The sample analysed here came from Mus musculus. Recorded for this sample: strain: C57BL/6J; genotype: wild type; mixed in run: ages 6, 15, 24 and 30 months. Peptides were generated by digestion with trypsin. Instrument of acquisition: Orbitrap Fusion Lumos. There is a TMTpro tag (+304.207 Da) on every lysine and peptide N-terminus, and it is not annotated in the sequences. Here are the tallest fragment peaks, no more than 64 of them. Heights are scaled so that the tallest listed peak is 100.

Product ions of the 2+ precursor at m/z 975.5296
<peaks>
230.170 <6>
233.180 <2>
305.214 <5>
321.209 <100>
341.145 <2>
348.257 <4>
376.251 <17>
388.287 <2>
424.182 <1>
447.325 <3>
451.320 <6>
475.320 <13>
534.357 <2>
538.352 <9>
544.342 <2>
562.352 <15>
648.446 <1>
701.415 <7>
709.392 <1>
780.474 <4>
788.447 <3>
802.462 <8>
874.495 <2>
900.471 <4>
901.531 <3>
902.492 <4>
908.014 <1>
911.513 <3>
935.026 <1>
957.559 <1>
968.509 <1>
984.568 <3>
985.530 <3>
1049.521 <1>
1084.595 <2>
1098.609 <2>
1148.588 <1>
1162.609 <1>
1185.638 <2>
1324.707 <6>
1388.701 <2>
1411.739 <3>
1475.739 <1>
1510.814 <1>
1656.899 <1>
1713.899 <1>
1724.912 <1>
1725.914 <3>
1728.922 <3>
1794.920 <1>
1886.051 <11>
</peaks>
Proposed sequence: AVSPENM[+15.9949]VTYSK
Assignment confidence: very high
Modified residues: oxidation on M7 | Chemical formula: C73[13C]14H142N16[15N]4O27S | Theoretical neutral mass: 1949.0425 Da | Mass error: +1.1 ppm | Intensity explained: 47% | Bonds covered: 10 of 11 | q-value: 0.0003 | Measured neutral mass: 1949.045 Da | Order taken from the database: P4-E5
Interpreted peaks: 376.251 b1+, 562.352 b3+, 475.320 b2+, 538.352 y2+, 802.462 y4+, 701.415 y3+, 451.320 y1+, 1324.707 y9-CH4SO+, 305.214 whole tag, 902.492 b6+, 348.257 a1+, 985.530 b7-CH4SO+, 1411.739 y10-CH4SO+, 788.447 b5+, 447.325 a2+, 901.531 y5+, 984.568 y6-CH4SO+, 1098.609 y7-CH4SO+, 534.357 a3+, 544.342 b3-H2O+, 341.145 internal PEN, 874.495 a6+, 1388.701 y9+, 1084.595 b8-CH4SO+, 1185.638 b9-CH4SO+, 1049.521 b7+, 1475.739 y10+, 1148.588 b8+, 1510.814 y11-CH4SO+, 1162.609 y7+